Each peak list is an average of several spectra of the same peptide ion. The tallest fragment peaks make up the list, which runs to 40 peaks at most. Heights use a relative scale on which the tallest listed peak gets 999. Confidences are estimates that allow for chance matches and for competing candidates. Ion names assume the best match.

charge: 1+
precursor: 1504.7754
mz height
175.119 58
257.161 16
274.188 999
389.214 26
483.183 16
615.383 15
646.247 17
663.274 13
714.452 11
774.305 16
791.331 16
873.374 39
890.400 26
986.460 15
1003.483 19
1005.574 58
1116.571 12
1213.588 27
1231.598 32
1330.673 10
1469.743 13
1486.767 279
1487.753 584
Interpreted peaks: 175.119 (y1 +R); 274.188 (y2 +V); 389.214 (y3 +D); 615.383 (y5 +LL); 714.452 (y6 +V); 1005.574 (y8 +YQ); 663.274 (b5); 791.331 (b6 +Q); 890.400 (b7 +V); 1003.483 (b8 +L); 1116.571 (b9 +L); 1231.598 (b10 +D); 1330.673 (b11 +V); 774.305 (b6-NH3); 873.374 (b7-NH3); 986.460 (b8-NH3); 1213.588 (b10-H2O); 1486.767 (precursor-H2O); 1487.753 (precursor-NH3)
Peptide call: QNQEYQVLLDVR
Confidence: near certain, 99%
Not ruled out: -
Modified residues: none | Chemical formula: C65H105N19O22 | Theoretical neutral mass: 1503.7682 Da | Matched intensity: 97% | Bond coverage: 8 of 11 | Order not shown by the fragments: Q1-E4

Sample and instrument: The sample was sourced from Homo sapiens. Which fragmentation method? HCD.